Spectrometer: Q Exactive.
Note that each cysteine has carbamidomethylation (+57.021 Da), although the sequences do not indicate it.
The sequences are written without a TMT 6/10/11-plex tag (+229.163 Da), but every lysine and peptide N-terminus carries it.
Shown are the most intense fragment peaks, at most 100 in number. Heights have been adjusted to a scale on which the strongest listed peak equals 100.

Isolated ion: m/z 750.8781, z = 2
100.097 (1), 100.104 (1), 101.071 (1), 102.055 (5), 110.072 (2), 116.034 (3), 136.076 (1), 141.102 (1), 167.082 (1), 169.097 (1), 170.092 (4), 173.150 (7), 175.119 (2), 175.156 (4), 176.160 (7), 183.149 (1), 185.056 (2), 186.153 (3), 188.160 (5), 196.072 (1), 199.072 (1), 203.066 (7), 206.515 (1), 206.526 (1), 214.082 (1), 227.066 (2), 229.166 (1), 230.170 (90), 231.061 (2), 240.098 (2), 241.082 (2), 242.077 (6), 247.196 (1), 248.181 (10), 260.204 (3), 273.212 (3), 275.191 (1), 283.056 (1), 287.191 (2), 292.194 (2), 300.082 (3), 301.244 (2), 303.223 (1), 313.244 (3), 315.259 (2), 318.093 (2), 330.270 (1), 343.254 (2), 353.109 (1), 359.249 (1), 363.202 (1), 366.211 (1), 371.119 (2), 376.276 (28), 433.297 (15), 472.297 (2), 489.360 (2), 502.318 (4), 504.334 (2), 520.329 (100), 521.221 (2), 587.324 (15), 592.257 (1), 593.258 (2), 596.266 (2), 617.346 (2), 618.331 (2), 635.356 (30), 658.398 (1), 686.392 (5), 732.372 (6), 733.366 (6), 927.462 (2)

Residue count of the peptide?
It contains 9 residues.

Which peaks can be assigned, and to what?
376.276 -> y1, 433.297 -> y2, 520.329 -> y3, 635.356 -> y4, 359.249 -> y1-NH3, 502.318 -> y3-H2O, 617.346 -> y4-H2O, 618.331 -> y4-NH3, 732.372 -> y5-NH3, 366.211 -> y5-H2O²⁺, 185.056 -> int. DS-H2O, 203.066 -> int. DS, 101.071 -> imm Q, 230.170 -> tag ion, 733.366 -> y5-NH3+i

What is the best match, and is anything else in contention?
SFQCNDSGK
Chance of being right: 0.99

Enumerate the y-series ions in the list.
y1, y2, y3 and y4.

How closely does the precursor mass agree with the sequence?
Taking 750.8795 as the calculated m/z, the error equals -1.8 ppm.

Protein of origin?
Zinc finger protein 765 (ZNF765, Q7L2R6), residues 214 to 222.

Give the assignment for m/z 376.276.
That peak, m/z 376.276, is y1: the last residue (K), charge 1+.